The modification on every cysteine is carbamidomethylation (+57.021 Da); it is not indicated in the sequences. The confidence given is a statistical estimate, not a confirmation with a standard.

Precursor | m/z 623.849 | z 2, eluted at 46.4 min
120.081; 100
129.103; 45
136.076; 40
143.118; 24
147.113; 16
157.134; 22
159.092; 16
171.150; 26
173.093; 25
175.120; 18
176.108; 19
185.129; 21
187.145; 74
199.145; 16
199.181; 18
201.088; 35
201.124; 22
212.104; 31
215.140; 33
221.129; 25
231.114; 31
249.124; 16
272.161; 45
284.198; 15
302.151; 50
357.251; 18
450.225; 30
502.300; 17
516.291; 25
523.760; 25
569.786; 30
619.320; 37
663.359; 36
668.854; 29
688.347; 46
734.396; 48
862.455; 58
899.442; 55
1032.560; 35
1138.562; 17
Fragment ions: {"175.120": "y1", "516.291": "y5", "663.359": "y6", "734.396": "y7", "862.455": "y8", "1032.560": "y10", "215.140": "b2", "272.161": "b3", "187.145": "a2", "284.198": "int(LGI)", "120.081": "imm. F"}
What it could be:
* TLGIQAFGQVGR (0.99)
Intensity explained: 38%
Cleavages seen: 7 of 11
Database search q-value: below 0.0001
Neutral mass: 1245.683 Da
Residues the ladder does not order: T1-L2, G8-G11

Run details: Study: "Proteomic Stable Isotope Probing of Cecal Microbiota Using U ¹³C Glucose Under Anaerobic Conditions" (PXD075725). Proteomic stable isotope probing was used to identify active members of mouse cecal microbiota that assimilate carbon from glucose. Cecal microbiota were incubated anaerobically in deoxygenated M9 medium with 100% U-13C glucose, and proteins were analysed by metaproteomics to measure 13C incorporation. Proteins extracted from anaerobic cultures, FASP trypsin digestion (30 kDa filters), desalted; 1 µg peptides on XSelect CSH C18 nanoLC, 90 min gradient, Orbitrap Fusion DDA, HCD MS2 at 30,000 resolution, 5 m/z isolation window. Proteolytic enzyme: trypsin. Spectra were recorded on Orbitrap Fusion Lumos using HCD fragmentation.